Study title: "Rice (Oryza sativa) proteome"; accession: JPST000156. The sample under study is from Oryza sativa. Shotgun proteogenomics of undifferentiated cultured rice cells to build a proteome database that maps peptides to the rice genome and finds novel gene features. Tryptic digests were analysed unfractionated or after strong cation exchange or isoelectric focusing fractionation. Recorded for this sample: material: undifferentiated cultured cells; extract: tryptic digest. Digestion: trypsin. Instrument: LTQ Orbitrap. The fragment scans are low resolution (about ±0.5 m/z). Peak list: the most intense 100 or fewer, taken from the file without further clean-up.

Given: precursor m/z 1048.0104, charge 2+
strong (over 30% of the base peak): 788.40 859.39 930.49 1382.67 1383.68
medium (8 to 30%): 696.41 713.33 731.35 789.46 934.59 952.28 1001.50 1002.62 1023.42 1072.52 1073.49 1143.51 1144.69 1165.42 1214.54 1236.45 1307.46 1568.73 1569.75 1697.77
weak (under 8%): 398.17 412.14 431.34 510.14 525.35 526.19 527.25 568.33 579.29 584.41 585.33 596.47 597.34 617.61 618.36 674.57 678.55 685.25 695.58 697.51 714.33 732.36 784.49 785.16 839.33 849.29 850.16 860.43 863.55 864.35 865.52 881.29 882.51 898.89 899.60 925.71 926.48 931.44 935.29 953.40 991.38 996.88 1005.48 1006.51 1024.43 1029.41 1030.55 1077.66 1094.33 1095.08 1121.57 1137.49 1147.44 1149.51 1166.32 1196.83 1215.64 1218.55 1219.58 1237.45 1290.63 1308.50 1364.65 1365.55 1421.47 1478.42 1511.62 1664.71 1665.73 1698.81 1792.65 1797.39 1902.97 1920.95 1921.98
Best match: NLAVEGEPAAAAAAAGGGGEGAQR
Estimated probability: 99%
Mods: none; Precursor mass error: -1.3 ppm; Matched intensity: 82%; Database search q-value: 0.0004; From protein: Os01g0173100 protein (Os01g0173100, A0A0P0UZA5); Protein positions: 12-35; Order taken from the database: N1-A3, P8-A9, G17-E20, G21-Q23
Ion assignments: 1382.67 -> y17 | 788.40 -> y9 | 859.39 -> y10 | 930.49 -> y11 | 1383.68 -> y17 isotope | 1072.52 -> y13 | 1143.51 -> y14 | 1568.73 -> y19 | 1307.46 -> b15 | 1001.50 -> y12 | 1023.42 -> b11 | 1236.45 -> b14 | 696.41 -> b7-17 | 1214.54 -> y15 | 713.33 -> b7 | 1165.42 -> b13 | 731.35 -> y8 | 1697.77 -> y20 | 789.46 -> y9 isotope | 952.28 -> b10 | 1073.49 -> y13 isotope | 934.59 -> y22^2 or b10-18 | 1002.62 -> y12 isotope | 1569.75 -> y19 isotope | 1144.69 -> y14 isotope | 860.43 -> y10 isotope | 1664.71 -> b20 | 881.29 -> b9 | 431.34 -> y4 | 1511.62 -> y18 | 1665.73 -> b20 isotope | 898.89 -> y21^2 | 1290.63 -> b15-17 | 1237.45 -> b14 isotope | 1698.81 -> y20 isotope | 1920.95 -> b23 | 1024.43 -> b11 isotope | 1166.32 -> b13 isotope | 1215.64 -> y15 isotope | 864.35 -> b9-17 | 1308.50 -> b15 isotope | 1921.98 -> b23 isotope | 1006.51 -> b11-17 | 1218.55 -> b14-18 | 953.40 -> b10 isotope | 931.44 -> y11 isotope | 697.51 -> b7-17 isotope | 685.25 -> a7 | 865.52 -> b9-17 isotope | 863.55 -> b9-18 | 732.36 -> y8 isotope | 1902.97 -> b23-18 | 1005.48 -> b11-18